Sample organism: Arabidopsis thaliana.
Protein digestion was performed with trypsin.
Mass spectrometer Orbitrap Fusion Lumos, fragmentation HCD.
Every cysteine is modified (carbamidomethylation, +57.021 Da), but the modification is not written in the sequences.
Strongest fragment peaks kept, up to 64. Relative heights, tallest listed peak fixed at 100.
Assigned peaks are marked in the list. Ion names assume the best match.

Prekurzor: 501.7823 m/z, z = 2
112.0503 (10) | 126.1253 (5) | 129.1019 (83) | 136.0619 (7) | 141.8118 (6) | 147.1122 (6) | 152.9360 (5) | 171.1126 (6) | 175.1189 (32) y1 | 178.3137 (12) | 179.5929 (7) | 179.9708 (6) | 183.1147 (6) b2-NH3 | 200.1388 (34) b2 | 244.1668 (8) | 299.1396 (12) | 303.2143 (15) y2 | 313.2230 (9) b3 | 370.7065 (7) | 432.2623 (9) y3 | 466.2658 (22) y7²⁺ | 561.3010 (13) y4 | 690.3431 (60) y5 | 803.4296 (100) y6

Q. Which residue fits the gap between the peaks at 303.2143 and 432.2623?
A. With a residue mass of 129.0426, glutamate (E) matches the gap of 129.0480.

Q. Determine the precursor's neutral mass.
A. A neutral mass of 1001.550 Da follows from (m/z − 1.00728) × 2.

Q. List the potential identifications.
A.
#1 AKIEEEKR: secure, 99%